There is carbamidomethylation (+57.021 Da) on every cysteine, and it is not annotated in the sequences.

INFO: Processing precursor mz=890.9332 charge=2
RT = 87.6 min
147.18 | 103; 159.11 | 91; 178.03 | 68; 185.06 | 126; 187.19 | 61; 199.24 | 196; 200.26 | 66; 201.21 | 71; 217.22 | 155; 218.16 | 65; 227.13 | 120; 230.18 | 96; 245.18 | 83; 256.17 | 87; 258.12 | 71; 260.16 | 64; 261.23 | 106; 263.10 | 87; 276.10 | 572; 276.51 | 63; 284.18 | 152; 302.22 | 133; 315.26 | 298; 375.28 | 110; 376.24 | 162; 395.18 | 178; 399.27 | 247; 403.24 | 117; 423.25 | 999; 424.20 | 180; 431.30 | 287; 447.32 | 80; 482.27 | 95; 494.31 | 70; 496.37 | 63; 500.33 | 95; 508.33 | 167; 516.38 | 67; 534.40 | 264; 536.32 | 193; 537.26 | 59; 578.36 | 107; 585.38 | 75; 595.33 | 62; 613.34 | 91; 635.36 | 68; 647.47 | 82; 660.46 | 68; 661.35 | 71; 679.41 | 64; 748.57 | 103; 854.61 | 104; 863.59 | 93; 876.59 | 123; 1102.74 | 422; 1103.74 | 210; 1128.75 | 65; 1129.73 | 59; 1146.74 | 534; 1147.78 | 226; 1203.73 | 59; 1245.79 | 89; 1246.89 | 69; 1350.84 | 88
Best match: CDFIVPWDTLSATQK
Confidence: firm, 99%
Other candidates: none found
PTMs: only the fixed ones
Theoretical neutral mass: 1779.8502 Da
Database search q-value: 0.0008
Observed mass: 1779.852 Da
Cleavage: one end was not made by the enzyme
Annotated peaks:
- y1, 147.18
- imm W, 159.11
- b2-H2O, 258.12
- b2, 276.10
- y3, 376.24
- a3, 395.18
- b3, 423.25
- b3 iso1, 424.20
- y4, 447.32
- a4, 508.33
- y5, 534.40
- b4, 536.32
- b4 iso1, 537.26
- b5, 635.36
- y6, 647.47
- y7, 748.57
- y8, 863.59
- y10-H2O, 1128.75
- y10, 1146.74
- y10 iso1, 1147.78
- y11, 1245.79
- y11 iso1, 1246.89

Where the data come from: The sample was digested using trypsin. Fragmentation = HCD. Fragments were measured at unit resolution, so match them within 0.5 m/z.